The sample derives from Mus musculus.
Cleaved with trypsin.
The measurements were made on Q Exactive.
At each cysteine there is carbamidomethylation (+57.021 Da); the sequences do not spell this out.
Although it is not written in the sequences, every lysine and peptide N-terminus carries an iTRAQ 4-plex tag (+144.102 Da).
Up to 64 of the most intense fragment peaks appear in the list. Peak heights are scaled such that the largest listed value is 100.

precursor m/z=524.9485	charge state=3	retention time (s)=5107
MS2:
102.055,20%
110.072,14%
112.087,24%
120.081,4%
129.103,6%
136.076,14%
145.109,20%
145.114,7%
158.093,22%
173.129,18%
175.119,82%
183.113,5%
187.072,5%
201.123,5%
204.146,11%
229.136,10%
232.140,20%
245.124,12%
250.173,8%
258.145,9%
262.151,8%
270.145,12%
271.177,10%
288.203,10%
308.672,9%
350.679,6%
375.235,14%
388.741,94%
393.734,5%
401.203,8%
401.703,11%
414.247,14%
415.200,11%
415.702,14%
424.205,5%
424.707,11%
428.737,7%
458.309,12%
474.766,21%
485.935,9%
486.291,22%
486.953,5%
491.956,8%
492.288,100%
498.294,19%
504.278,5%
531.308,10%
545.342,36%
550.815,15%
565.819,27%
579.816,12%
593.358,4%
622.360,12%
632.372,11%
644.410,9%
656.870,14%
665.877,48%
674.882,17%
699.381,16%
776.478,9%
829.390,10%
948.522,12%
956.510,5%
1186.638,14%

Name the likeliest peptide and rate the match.
1) SLS(+79.97)LGDKEISR 99%

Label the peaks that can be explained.
102.055: imm(E); 112.087: imm(R-NH3); 145.109: intact tag; 158.093: y1-NH3+; 173.129: int(IS-CO); 175.119: y1+; 183.113: int(IS-H2O); 201.123: int(IS); 204.146: a1+; 232.140: b1+; 245.124: y2-NH3+; 262.151: y2+; 375.235: y3+; 388.741: y5++; 414.247: b3-H3PO4+; 474.766: y7++; 486.291: b7-H3PO4++; 492.288: p-H3PO4+++; 504.278: y4+; 531.308: y8++; 550.815: b8-H3PO4++; 565.819: y9-H3PO4++; 622.360: y10-H3PO4++; 699.381: b6-H3PO4+; 776.478: y5+; 948.522: y7+

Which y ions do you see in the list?
y1, y2, y3, y4, y5, y7 and y8.

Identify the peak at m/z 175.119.
m/z 175.119 is assigned as y1+, that is, the last residue (R), charge 1+.